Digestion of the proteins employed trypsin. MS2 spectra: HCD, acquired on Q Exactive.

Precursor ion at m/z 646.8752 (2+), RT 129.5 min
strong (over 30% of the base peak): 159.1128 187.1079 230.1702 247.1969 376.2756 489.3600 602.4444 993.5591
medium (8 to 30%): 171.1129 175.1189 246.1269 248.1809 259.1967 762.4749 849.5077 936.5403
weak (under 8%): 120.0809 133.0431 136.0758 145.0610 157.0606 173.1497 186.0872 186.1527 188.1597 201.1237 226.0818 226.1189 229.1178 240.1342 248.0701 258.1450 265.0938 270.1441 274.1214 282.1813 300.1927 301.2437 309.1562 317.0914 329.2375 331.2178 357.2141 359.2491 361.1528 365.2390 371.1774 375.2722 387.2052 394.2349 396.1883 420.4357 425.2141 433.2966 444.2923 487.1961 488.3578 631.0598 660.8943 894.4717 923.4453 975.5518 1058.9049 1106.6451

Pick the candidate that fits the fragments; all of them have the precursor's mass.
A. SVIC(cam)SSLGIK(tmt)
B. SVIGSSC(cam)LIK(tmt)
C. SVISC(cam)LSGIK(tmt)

B, that is, SVIGSSC(cam)LIK(tmt). Number of matched b and y ions: 6 for A, 11 for B and 6 for C.

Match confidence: 99%
Fragment matches: 133.0431 is immonium C(cam) | 145.0610 is internal GS | 159.1128 is a2 | 171.1129 is internal IG | 187.1079 is b2 | 230.1702 is intact tag | 240.1342 is internal IGS-H2O | 246.1269 is internal C(cam)L-CO | 248.0701 is internal SC(cam) | 258.1450 is internal IGS | 274.1214 is internal C(cam)L | 282.1813 is b3-H2O | 300.1927 is b3 | 357.2141 is b4 | 359.2491 is y1-NH3 | 361.1528 is internal SC(cam)L | 376.2756 is y1 | 387.2052 is internal C(cam)LI | 489.3600 is y2 | 602.4444 is y3 | 762.4749 is y4 | 849.5077 is y5 | 936.5403 is y6 | 975.5518 is y7-H2O | 993.5591 is y7 | 1106.6451 is y8